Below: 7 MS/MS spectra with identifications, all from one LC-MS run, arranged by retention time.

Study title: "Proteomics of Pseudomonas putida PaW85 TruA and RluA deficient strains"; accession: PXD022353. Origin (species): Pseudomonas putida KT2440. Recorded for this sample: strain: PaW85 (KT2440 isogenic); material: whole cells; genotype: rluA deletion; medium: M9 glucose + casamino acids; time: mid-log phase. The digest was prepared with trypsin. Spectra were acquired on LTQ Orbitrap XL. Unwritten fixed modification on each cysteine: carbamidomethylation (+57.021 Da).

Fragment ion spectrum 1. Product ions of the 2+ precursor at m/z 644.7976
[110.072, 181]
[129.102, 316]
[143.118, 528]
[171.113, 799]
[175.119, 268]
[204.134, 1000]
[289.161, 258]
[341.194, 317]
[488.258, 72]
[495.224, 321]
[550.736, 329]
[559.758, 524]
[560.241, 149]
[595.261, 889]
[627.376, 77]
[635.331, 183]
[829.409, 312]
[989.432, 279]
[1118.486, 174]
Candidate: VAECGHFFHGK [99%]
Assigned peaks: 204.134 -> y2, 341.194 -> y3, 488.258 -> y4, 635.331 -> y5, 829.409 -> y7, 989.432 -> y8, 495.224 -> y8++, 1118.486 -> y9, 595.261 -> y10++, 171.113 -> b2, 129.102 -> y1-H2O, 550.736 -> y9-H2O++, 143.118 -> a2, 110.072 -> imm H

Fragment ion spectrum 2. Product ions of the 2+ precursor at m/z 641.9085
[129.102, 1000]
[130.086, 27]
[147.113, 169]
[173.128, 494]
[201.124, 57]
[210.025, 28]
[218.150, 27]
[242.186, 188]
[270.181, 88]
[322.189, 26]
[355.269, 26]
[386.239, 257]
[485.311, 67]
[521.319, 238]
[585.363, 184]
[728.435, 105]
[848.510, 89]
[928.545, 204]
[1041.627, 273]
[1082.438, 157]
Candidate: IKLSIKDVPAAK [99%]
Assigned peaks: 147.113 -> y1, 218.150 -> y2, 386.239 -> y4, 485.311 -> y5, 728.435 -> y7, 928.545 -> y9, 1041.627 -> y10, 521.319 -> y10++, 585.363 -> y11++, 242.186 -> b2, 355.269 -> b3, 129.102 -> y1-H2O, 130.086 -> y1-NH3, 201.124 -> y2-NH3

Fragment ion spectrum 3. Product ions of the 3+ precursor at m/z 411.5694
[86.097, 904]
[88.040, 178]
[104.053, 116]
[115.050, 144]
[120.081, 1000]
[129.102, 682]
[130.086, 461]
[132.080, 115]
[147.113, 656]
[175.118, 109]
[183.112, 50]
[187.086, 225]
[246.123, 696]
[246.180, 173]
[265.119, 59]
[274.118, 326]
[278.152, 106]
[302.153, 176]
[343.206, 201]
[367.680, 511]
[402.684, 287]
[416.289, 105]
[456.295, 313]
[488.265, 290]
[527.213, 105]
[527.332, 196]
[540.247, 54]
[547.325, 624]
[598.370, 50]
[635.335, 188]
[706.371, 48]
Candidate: RSMIFAAIAPR [99%]
Assigned peaks: 175.118 -> y1, 343.206 -> y3, 456.295 -> y4, 527.332 -> y5, 598.370 -> y6, 488.265 -> b4, 635.335 -> b5, 706.371 -> b6, 86.097 -> imm L/I, 104.053 -> imm M, 120.081 -> imm F

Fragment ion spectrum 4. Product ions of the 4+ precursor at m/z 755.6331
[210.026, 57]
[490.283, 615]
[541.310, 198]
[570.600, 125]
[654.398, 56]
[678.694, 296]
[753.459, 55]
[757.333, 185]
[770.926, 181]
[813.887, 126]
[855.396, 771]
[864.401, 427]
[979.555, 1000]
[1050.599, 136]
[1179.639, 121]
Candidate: KNQDICHQSTVDSLTIEAPEVIGLHSK [90%]
Assigned peaks: 541.310 -> y5, 654.398 -> y6, 753.459 -> y7, 979.555 -> y9, 490.283 -> y9++, 1050.599 -> y10, 1179.639 -> y11, 757.333 -> b13++, 813.887 -> b14++, 864.401 -> b15++, 855.396 -> b15-H2O++

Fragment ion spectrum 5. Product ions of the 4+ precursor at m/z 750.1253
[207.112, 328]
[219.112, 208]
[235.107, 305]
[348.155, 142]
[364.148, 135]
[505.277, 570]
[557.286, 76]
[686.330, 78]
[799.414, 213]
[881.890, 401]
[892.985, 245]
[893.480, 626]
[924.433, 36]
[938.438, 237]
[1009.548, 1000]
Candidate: YAEAYGANGHRVESAEGLLPLLEHCIK [90%]
Assigned peaks: 557.286 -> y4, 686.330 -> y5, 799.414 -> y6, 1009.548 -> y8, 505.277 -> y8++, 235.107 -> b2, 364.148 -> b3, 881.890 -> b17++, 938.438 -> b18++, 207.112 -> a2

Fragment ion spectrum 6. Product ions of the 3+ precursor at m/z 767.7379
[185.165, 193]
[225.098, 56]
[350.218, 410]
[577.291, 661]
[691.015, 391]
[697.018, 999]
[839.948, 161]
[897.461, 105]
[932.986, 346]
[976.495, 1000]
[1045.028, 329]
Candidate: VIHSADLIALDGVEEGGFFRR [90%]
Assigned peaks: 577.291 -> y10++, 839.948 -> y15++, 897.461 -> y16++, 932.986 -> y17++, 976.495 -> y18++, 1045.028 -> y19++, 697.018 -> y19+++, 350.218 -> b3, 185.165 -> a2, 225.098 -> internal-HS

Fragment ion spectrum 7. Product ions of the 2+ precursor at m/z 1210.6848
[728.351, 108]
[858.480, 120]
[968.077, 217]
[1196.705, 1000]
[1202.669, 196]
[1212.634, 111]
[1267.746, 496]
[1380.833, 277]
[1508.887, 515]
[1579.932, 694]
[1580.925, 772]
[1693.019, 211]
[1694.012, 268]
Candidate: GVSAGDQLIAGALAPIKAGNSLQLR [90%]
Assigned peaks: 858.480 -> y8, 1196.705 -> y11, 1267.746 -> y12, 1380.833 -> y13, 1508.887 -> y15, 1579.932 -> y16, 1693.019 -> y17, 728.351 -> b8, 1580.925 -> y16 isotope, 1694.012 -> y17 isotope